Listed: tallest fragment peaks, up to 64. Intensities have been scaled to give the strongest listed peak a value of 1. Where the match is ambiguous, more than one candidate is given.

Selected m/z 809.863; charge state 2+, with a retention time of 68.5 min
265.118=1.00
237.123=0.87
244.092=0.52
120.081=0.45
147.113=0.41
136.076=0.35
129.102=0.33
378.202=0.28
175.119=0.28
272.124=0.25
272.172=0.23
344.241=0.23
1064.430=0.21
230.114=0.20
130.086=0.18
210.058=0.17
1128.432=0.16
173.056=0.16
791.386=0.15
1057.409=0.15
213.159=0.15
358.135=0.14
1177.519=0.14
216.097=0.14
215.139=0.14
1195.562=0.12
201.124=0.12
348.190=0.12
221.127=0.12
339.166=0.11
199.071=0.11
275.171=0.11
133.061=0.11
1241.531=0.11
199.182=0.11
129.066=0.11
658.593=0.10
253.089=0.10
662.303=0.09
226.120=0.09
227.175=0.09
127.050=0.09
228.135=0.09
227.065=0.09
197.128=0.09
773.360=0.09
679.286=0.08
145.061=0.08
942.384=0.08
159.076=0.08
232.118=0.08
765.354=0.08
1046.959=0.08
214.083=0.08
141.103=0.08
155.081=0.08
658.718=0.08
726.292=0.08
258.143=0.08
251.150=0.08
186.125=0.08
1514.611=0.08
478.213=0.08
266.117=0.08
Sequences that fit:
1. TYIIADTDTM(ox)SEDK 99%
PTMs: oxidation on M10; Chemical formula: C67H107N15O29S; Intensity explained: 40%; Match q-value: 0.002; Protein match: UDP-N-acetylglucosamine transferase subunit ALG14 (algn-14, U4PE03); Taxon: Caenorhabditis elegans; Observed mass: 1617.711 Da; Stretches of unproven order: T1-Y2, T7-D8, T9-M10, S11-D13
Peak identities: y1 +K (147.113); y4 +SED (478.213); y6 +TM(ox) (726.292); y8 +TD (942.384); y9 +D (1057.409); y10 +A (1128.432); y11 +I (1241.531); b2 +TY (265.118); b3 +I (378.202); y1-18 (129.102); y1-17 (130.086); y6-64 (662.303); y11-64 (1177.519); a2 (237.123); immonium Y (136.076)

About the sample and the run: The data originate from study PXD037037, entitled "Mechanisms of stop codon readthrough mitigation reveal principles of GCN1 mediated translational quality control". Organisms in this study: Caenorhabditis elegans and Homo sapiens. Enzyme: trypsin. MS instrument: Q Exactive HF | fragmentation: HCD.